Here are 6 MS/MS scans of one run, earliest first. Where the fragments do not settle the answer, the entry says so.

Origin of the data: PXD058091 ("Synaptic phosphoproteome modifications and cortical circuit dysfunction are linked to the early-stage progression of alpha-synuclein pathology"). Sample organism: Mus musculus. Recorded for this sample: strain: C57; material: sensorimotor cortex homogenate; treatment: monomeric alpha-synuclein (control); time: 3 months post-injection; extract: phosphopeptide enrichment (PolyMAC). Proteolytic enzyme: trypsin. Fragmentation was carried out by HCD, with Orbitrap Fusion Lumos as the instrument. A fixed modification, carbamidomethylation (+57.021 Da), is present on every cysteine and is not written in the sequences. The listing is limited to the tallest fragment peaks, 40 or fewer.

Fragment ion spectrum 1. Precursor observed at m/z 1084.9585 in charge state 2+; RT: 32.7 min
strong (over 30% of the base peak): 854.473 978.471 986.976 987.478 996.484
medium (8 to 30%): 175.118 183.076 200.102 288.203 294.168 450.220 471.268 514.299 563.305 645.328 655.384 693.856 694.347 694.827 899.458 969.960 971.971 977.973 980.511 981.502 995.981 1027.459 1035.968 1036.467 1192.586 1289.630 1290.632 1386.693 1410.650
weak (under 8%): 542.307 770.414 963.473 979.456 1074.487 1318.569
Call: RHSS(ph)LPTES(ph)DEDIAPAQR
Confidence: 0.45
Close rivals: RHS(ph)SLPTES(ph)DEDIAPAQR (0.30); RHSS(ph)LPT(ph)ESDEDIAPAQR (0.10); RHS(ph)SLPT(ph)ESDEDIAPAQR (0.10)
Species: Mus musculus
Neutral mass: 2167.902 Da
What each peak is under the best match: 175.118: y1+, 294.168: b2+, 450.220: b4-H3PO4+, 471.268: y4+, 542.307: y5+, 563.305: b5-H3PO4+, 655.384: y6+, 770.414: y7+, 899.458: y8+, 996.484: y9-H2O+, 1035.968: precursor-H3PO4++, 1036.467: precursor-H3PO4++ 13C, 1410.650: y13-H3PO4+

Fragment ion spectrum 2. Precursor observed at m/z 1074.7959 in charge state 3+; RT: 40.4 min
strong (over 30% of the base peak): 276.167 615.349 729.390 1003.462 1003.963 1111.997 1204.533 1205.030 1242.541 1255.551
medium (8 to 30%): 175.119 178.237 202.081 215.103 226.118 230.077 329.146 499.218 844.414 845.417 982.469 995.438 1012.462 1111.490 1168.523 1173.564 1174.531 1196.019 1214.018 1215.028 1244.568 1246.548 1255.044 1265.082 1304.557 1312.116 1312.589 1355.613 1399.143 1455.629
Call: VDNSSLTGESEPQTRS(ph)PDCTHDNPLETR
Confidence: 0.70
Close rivals: VDNSSLTGESEPQT(ph)RSPDCTHDNPLETR (0.10); VDNSSLTGES(ph)EPQTRSPDCTHDNPLETR (0.05); anything else (0.15)
Species: Mus musculus
Neutral mass: 3221.366 Da
What each peak is under the best match: 175.119: y1+, 202.081: int. NS, 215.103: b2+, 226.118: int. PQ, 230.077: int. DN, 276.167: y2+, 329.146: b3+, 615.349: y5+, 729.390: y6+, 844.414: y7+, 845.417: y7+ 13C, 1003.462: y17-H3PO4++, 1003.963: y17-H3PO4++ 13C, 1111.490: y19-H3PO4++, 1111.997: y19-H3PO4++ 13C, 1204.533: y21-H3PO4++, 1205.030: y21-H3PO4++ 13C, 1255.044: y22-H3PO4++

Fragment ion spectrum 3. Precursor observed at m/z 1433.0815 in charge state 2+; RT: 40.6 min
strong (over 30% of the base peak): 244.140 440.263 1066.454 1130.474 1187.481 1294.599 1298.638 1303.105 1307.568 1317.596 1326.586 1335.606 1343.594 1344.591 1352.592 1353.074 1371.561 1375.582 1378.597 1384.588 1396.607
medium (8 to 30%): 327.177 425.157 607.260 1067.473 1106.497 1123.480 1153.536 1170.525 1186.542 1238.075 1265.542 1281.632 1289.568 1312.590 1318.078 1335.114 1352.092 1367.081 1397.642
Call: S(ph)RTLS(ph)QSSESGTLPSGPPGHTM(ox)EVSC
Confidence: 0.25
Close rivals: S(ph)RTLSQSSESGT(ph)LPSGPPGHTM(ox)EVSC (0.15); S(ph)RTLSQSS(ph)ESGTLPSGPPGHTM(ox)EVSC (0.05); anything else (0.55)
Neutral mass: 2864.148 Da
What each peak is under the best match: 327.177: b3-H3PO4+, 425.157: b3+, 440.263: b4-H3PO4+, 607.260: b5-H3PO4+, 1123.480: y11-CH4SO+, 1130.474: y10+, 1187.481: y11+, 1307.568: y13-CH4SO+, 1371.561: y13+, 1396.607: b13-H3PO4+

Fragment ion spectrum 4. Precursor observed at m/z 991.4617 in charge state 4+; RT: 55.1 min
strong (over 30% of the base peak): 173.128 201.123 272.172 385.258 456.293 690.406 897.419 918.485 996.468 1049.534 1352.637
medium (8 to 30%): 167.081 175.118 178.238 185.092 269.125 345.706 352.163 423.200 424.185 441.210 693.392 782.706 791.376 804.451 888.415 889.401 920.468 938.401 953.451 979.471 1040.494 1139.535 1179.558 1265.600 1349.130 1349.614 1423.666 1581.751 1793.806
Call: TVVGPSVAPGNTAPS(ph)PSSPTSPTPDGTASSEMNNPHAIPR
Confidence: 0.30
Close rivals: TVVGPSVAPGNTAPSPSS(ph)PTSPTPDGTASSEMNNPHAIPR (0.25); TVVGPSVAPGNTAPSPSSPTS(ph)PTPDGTASSEMNNPHAIPR (0.15); TVVGPS(ph)VAPGNTAPSPSSPTSPTPDGTASSEMNNPHAIPR (0.05); anything else (0.25)
Neutral mass: 3961.818 Da
What each peak is under the best match: 167.081: int. PS-H2O, 173.128: a2+, 175.118: y1+, 185.092: int. PS, 201.123: b2+, 269.125: int. PGN, 272.172: y2+, 345.706: y6++, 385.258: y3+, 441.210: int. PGNTA, 456.293: y4+, 690.406: y6+, 693.392: b8-H2O+, 791.376: y15++, 804.451: y7+, 888.415: y17-H2O++, 897.419: y17++, 918.485: y8+, 996.468: y19++, 1049.534: y9+, 1265.600: y11+, 1352.637: y12+, 1423.666: y13+, 1581.751: y15+, 1793.806: y17+

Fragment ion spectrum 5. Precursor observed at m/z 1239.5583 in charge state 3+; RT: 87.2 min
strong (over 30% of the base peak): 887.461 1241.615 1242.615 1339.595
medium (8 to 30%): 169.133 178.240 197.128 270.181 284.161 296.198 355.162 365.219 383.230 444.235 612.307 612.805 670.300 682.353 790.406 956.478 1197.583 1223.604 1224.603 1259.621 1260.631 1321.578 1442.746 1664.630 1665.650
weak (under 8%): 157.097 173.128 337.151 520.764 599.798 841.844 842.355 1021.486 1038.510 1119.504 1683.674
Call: VGLVEDS(ph)PSTAGDGDDSPVVSLTVPSTS(ph)PPSSSGLSR
Confidence: 0.30
Close rivals: VGLVEDSPSTAGDGDDS(ph)PVVSLTVPSTS(ph)PPSSSGLSR (0.15); anything else (0.55)
Neutral mass: 3715.653 Da
What each peak is under the best match: 157.097: b2+, 169.133: int. PV-CO, 197.128: int. PV, 270.181: b3+, 284.161: int. SPV, 296.198: int. PVV, 383.230: int. SPVV, 444.235: y9++, 670.300: y13++, 790.406: y8+, 887.461: y9+, 956.478: y10-H3PO4+, 1038.510: b11-H3PO4+, 1241.615: y13-H3PO4+, 1242.615: y13-H3PO4+ 13C, 1321.578: y13-H2O+, 1339.595: y13+, 1664.630: b17-H2O+

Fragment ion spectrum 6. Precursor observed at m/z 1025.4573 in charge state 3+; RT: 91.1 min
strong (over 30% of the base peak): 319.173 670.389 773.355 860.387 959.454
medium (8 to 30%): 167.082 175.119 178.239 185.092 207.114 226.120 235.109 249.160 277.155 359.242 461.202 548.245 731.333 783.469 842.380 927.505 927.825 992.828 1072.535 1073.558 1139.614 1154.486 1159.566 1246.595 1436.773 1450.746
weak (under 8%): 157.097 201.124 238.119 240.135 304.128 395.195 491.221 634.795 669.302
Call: IYIDS(ph)PTNTSISAAS(ph)FSSLVSPQGGDGSR
Confidence: 0.25
Close rivals: IYIDS(ph)PTNTS(ph)ISAASFSSLVSPQGGDGSR (0.20); IYIDS(ph)PTNTSIS(ph)AASFSSLVSPQGGDGSR (0.10); IYIDS(ph)PT(ph)NTSISAASFSSLVSPQGGDGSR (0.10); anything else (0.35)
Neutral mass: 3073.350 Da
What each peak is under the best match: 157.097: int. SP-CO, 167.082: int. SP-H2O, 175.119: y1+, 185.092: int. SP, 201.124: int. SI, 207.114: int. FS-CO, 226.120: int. PQ, 235.109: int. FS, 249.160: a2+, 277.155: b2+, 319.173: y3+, 491.221: y5+, 548.245: y6+, 773.355: y8+, 842.380: y9-H2O+, 860.387: y9+, 959.454: y10+, 1072.535: y11+, 1154.486: b10-H2O+, 1159.566: y12+, 1246.595: y13+